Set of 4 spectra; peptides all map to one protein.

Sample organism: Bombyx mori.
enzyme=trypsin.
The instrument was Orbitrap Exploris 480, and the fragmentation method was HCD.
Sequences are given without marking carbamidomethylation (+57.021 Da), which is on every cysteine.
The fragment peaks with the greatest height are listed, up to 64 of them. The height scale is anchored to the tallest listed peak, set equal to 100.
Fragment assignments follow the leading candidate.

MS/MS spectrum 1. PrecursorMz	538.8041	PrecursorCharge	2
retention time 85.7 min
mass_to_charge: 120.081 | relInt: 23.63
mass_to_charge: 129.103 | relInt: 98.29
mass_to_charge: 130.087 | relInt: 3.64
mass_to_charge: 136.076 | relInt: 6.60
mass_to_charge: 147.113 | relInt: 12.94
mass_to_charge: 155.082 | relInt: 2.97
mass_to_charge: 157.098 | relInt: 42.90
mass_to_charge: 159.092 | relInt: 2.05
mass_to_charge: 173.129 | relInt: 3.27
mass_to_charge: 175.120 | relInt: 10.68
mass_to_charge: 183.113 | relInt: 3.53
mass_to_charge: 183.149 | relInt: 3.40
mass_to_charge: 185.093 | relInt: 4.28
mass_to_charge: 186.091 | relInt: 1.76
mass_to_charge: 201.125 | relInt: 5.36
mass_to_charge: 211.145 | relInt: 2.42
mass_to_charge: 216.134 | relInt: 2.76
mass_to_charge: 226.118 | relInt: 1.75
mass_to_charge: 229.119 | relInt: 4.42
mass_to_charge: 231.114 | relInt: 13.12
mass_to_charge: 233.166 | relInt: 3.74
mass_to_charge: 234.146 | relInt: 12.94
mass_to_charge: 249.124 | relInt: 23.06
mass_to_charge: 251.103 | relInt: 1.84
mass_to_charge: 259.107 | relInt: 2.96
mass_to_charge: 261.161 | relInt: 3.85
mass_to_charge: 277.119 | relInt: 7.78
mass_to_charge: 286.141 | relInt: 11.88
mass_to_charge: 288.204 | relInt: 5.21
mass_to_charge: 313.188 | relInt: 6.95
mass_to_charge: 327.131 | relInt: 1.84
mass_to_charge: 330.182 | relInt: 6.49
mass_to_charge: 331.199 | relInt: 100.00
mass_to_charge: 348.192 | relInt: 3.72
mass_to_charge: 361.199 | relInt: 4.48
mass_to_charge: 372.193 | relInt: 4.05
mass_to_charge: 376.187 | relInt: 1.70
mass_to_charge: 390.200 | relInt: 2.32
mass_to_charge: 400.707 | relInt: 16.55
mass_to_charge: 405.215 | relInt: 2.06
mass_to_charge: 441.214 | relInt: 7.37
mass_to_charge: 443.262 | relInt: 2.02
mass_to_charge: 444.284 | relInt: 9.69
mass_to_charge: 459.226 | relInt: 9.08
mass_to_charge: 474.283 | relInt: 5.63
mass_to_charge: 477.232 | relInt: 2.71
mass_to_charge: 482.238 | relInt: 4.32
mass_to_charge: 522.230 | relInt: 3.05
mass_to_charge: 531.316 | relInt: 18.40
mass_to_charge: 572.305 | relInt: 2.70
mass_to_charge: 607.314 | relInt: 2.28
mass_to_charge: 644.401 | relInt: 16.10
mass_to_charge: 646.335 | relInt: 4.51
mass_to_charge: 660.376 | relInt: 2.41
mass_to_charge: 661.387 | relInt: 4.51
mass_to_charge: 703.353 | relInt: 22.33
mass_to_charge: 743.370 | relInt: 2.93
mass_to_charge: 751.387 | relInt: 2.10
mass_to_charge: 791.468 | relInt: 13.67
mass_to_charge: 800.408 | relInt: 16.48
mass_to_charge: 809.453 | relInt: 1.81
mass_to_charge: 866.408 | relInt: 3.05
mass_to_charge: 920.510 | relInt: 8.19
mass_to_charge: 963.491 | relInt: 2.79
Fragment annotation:
147.113: y1 +K
234.146: y2 +S
331.199: y3 +P
444.284: y4 +I
531.316: y5 +S
644.401: y6 +L
791.468: y7 +F
920.510: y8 +E
157.098: b2 +GV
286.141: b3 +E
130.087: y1-17
216.134: y2-18
313.188: y3-18
129.103: a2
173.129: int LS-28
183.113: int LS-18
183.149: int IP-28
185.093: int PS
201.125: int LS
211.145: int IP
229.119: int VE
233.166: int FL-28
249.124: int EF-28
259.107: int EF-18
261.161: int FL
277.119: int EF
330.182: int FLS-18
348.192: int FLS
376.187: int VEF
477.232: int EFLS
120.081: immonium F
Potential peptides:
1. GVEFLSIPSK, probability 0.99

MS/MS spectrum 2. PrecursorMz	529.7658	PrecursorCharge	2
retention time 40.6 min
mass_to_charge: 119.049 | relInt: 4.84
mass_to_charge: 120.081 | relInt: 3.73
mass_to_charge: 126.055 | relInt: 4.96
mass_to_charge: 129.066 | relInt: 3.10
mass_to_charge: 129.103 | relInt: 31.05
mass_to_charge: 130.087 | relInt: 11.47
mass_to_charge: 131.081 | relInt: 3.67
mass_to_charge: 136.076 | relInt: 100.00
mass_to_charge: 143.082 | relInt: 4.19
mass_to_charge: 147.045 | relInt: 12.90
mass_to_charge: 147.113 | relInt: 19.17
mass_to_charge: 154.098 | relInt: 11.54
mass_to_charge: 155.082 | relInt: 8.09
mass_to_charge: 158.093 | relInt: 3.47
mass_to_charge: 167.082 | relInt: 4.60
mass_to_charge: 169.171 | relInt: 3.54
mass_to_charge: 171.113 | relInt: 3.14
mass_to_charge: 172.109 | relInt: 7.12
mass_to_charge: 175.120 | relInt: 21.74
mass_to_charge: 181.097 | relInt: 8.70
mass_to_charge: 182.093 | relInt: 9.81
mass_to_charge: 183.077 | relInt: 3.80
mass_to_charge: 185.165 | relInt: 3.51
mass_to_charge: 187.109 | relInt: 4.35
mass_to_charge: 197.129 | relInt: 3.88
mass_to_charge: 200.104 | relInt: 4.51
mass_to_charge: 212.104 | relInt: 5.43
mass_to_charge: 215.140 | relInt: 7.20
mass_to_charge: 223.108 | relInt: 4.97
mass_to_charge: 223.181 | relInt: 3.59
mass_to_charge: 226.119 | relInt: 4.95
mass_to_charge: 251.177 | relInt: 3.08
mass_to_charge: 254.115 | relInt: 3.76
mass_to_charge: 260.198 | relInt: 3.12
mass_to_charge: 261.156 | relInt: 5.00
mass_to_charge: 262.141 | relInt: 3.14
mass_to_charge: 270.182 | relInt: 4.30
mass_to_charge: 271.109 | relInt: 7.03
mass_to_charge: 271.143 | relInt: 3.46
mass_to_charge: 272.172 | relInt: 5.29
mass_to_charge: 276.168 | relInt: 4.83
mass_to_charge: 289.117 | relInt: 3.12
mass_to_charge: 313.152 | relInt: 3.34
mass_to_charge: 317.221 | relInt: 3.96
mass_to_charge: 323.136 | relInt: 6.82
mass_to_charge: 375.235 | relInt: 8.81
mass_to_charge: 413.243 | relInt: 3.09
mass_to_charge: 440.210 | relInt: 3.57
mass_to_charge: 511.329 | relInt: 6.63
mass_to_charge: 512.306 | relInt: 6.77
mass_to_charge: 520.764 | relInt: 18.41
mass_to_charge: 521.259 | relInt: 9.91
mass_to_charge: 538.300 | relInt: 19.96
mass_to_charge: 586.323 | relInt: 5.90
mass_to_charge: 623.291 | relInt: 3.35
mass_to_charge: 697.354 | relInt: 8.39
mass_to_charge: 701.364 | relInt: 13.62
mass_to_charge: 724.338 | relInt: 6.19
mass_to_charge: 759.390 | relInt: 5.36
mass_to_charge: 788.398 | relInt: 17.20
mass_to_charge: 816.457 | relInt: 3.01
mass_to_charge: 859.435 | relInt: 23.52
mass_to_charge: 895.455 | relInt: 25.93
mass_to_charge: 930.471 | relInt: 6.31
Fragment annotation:
175.120: y1 +R
276.168: y2 +T
375.235: y3 +V
538.300: y4 +Y
701.364: y5 +Y
788.398: y6 +S
859.435: y7 +A
930.471: y8 +A
200.104: b2 +QA
271.143: b3 +A
158.093: y1-17
182.093: b2-18
183.077: b2-17
254.115: b3-17
172.109: a2
520.764: parent-18(2+)
521.259: parent-17(2+)
143.082: int AA
136.076: immonium Y
Potential peptides:
1. QAASYYVTR, probability 0.99

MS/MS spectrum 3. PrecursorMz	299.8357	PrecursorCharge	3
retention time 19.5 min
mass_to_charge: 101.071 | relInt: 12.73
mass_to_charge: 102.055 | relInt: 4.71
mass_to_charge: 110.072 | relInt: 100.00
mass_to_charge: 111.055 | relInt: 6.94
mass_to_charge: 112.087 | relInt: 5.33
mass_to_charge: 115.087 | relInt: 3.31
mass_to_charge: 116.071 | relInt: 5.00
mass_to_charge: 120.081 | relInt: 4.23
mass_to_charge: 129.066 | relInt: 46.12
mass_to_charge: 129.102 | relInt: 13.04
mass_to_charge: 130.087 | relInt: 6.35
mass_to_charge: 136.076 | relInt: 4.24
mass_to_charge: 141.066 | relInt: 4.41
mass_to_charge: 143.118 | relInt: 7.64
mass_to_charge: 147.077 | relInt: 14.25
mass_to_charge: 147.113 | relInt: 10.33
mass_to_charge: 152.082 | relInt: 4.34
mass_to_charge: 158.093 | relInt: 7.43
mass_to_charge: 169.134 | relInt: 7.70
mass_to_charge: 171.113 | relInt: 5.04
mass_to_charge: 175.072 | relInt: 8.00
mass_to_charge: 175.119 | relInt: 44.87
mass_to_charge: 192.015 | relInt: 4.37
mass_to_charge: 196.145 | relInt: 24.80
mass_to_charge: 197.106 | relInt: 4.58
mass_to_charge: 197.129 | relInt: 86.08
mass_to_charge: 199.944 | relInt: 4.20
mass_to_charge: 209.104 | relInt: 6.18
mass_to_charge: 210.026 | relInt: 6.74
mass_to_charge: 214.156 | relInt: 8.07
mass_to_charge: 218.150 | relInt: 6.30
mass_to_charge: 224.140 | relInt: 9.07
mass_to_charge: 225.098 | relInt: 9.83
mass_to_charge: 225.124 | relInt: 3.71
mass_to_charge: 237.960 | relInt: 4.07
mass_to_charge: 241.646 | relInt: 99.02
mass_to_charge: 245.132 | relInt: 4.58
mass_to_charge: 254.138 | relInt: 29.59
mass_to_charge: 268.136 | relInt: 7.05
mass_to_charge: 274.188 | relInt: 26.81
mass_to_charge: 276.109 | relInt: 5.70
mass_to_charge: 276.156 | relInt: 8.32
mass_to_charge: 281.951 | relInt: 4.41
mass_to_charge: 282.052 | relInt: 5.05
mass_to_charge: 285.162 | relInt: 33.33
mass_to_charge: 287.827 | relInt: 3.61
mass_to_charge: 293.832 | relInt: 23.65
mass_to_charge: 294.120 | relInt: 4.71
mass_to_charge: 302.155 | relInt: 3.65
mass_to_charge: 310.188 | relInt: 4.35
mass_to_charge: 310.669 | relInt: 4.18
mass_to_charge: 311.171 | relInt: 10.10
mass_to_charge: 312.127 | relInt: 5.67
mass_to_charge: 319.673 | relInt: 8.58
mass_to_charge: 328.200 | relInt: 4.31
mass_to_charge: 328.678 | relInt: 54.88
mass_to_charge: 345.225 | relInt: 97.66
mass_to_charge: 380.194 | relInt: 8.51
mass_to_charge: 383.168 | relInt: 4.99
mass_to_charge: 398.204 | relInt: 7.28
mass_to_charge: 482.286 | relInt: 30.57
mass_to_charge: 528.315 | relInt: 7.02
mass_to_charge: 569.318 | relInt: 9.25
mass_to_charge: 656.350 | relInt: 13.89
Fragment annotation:
175.119: y1 +R
274.188: y2 +V
345.225: y3 +A
482.286: y4 +H
241.646: y4(2+)
569.318: y5 +S
285.162: y5(2+)
656.350: y6 +S
328.678: y6(2+)
158.093: y1-17
328.200: y3-17
276.156: y5-18(2+)
319.673: y6-18(2+)
224.140: b2-18
225.124: b2-17
311.171: b3-18
398.204: b4-18
268.136: b5-18(2+)
101.071: a1
214.156: a2
293.832: parent-18(3+)
143.118: int AV-28
147.077: int SS-28
171.113: int AV
175.072: int SS
197.106: int SH-28
209.104: int HA
225.098: int SH
383.168: int SSHA
110.072: immonium H
112.087: immonium R-17
Potential peptides:
1. QISSHAVR, probability 0.99

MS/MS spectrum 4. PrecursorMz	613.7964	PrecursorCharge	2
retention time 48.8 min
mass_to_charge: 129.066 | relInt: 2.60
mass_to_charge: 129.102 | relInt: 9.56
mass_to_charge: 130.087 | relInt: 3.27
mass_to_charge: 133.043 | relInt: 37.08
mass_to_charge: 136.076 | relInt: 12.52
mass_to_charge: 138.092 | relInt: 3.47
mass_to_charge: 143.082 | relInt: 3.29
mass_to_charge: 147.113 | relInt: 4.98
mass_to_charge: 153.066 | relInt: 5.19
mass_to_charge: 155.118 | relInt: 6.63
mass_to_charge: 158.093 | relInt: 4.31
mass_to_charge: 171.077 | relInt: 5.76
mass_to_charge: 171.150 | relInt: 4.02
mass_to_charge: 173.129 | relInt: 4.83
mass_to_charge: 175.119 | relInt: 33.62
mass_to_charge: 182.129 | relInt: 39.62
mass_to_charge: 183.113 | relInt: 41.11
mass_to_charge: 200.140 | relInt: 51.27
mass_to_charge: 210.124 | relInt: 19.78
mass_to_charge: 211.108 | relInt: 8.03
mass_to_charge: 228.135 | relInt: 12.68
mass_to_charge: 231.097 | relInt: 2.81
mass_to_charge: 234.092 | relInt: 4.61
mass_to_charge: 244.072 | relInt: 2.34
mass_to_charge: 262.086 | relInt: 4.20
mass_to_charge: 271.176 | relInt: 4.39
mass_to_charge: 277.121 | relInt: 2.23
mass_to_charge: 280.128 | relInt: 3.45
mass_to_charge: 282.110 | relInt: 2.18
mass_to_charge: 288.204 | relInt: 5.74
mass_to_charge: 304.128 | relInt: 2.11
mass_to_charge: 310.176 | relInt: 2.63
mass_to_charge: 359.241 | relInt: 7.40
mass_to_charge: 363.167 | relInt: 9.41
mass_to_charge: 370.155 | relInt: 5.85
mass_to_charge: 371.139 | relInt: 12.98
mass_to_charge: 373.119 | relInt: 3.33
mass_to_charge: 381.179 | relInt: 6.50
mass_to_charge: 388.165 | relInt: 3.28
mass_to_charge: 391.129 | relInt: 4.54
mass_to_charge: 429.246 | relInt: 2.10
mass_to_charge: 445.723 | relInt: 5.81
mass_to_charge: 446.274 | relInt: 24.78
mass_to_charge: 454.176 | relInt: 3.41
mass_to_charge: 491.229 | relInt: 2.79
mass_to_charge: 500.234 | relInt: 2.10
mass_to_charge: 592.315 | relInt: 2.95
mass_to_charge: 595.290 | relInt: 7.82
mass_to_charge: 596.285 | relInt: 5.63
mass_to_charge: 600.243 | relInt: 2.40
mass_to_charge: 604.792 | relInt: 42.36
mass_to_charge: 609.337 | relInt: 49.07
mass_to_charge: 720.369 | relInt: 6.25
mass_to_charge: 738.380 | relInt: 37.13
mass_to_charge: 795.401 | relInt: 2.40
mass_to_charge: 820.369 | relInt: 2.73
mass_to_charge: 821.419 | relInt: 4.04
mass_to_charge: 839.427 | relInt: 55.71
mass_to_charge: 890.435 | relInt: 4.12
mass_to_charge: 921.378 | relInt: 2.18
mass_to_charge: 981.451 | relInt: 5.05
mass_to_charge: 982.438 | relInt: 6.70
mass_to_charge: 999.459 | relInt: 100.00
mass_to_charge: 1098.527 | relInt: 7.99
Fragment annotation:
175.119: y1 +R
288.204: y2 +L
359.241: y3 +A
446.274: y4 +S
609.337: y5 +Y
738.380: y6 +E
839.427: y7 +T
999.459: y8 +C
500.234: y8(2+)
1098.527: y9 +V
228.135: b2 +QV
388.165: b3 +C
158.093: y1-17
271.176: y2-17
429.246: y4-17
592.315: y5-17
720.369: y6-18
821.419: y7-18
981.451: y8-18
982.438: y8-17
491.229: y8-18(2+)
210.124: b2-18
211.108: b2-17
370.155: b3-18
371.139: b3-17
600.243: b5-18
921.378: b8-18
200.140: a2
604.792: parent-18(2+)
231.097: int TE
234.092: int CT-28
262.086: int CT
373.119: int CTE-18
391.129: int CTE
133.043: immonium C(cam)
136.076: immonium Y
Potential peptides:
1. QVCTEYSALR, probability 0.99

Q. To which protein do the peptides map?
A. 4-hydroxyphenylpyruvate dioxygenase (A0A8R2G765).

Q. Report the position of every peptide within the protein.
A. QAASYYVTR (31-39), QISSHAVR (56-63), QVCTEYSALR (215-224), GVEFLSIPSK (284-293).

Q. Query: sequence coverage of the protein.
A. 37/380 residues (10%).